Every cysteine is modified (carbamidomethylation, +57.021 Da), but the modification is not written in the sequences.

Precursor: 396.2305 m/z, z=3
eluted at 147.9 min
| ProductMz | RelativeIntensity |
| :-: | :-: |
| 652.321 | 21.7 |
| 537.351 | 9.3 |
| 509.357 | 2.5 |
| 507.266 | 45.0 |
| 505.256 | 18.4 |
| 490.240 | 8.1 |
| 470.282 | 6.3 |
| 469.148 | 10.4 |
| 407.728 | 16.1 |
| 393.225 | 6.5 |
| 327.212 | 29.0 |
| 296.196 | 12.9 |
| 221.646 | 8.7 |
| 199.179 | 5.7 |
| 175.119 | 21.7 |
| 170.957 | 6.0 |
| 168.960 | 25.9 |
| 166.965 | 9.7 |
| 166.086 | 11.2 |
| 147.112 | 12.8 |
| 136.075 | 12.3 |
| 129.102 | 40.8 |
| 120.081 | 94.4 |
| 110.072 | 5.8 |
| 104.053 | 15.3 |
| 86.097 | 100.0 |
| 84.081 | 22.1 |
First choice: MKLPPLNAFR (confident, 99%)
Mods: none; Monoisotopic mass: 1185.6692 Da; Error: +0.4 ppm; Matched intensity: 58%; Protein's organism: Pseudomonas putida; Observed mass: 1185.670 Da
Peak labels:
* 86.097 = imm(L/I)
* 120.081 = imm(F)
* 507.266 = y4+
* 84.081 = imm(K-NH3)
* 175.119 = y1+
* 407.728 = y7++
* 104.053 = imm(M)
* 490.240 = y4-NH3+
* 393.225 = y3+
* 470.282 = b4+

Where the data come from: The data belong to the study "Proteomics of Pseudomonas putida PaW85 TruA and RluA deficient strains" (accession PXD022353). The sample was prepared from Pseudomonas putida KT2440. Sample conditions: strain: PaW85 (KT2440 isogenic); material: whole cells; genotype: wild type; medium: M9 glucose + casamino acids; time: mid-log phase. Digest: trypsin. Instrument = LTQ Orbitrap XL.